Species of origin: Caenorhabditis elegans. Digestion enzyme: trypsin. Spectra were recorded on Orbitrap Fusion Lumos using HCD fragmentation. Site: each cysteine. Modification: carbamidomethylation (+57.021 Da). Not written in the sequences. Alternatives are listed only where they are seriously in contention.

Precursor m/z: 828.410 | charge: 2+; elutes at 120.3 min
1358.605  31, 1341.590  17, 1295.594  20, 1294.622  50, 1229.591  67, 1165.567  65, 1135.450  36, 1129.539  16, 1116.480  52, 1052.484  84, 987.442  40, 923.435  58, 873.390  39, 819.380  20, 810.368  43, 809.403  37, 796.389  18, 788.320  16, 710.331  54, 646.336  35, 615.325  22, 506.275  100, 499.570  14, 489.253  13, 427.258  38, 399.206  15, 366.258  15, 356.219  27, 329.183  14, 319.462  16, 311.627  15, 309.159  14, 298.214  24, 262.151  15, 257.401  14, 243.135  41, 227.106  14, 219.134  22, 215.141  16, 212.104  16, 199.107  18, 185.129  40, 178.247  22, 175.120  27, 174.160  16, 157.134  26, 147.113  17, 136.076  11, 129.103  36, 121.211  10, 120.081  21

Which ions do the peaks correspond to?
175.120 -> y1 +R; 262.151 -> y2 +S; 506.275 -> y4 +PF; 710.331 -> y6 +GM(ox); 873.390 -> y7 +Y; 987.442 -> y8 +N; 1116.480 -> y9 +E; 1358.605 -> y11 +EL; 185.129 -> b2 +AI; 298.214 -> b3 +I; 427.258 -> b4 +E; 489.253 -> y4-NH3; 646.336 -> y6-CH4SO; 923.435 -> y8-CH4SO; 1052.484 -> y9-CH4SO; 1165.567 -> y10-CH4SO; 1341.590 -> y11-NH3; 1229.591 -> b11-H2O; 157.134 -> a2; 215.141 -> int IE-CO; 243.135 -> int IE; 356.219 -> int IIE; 120.081 -> Imm-F; 136.076 -> Imm-Y

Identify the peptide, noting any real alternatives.
AIIELENYGM(ox)PFSR
Assignment confidence: confident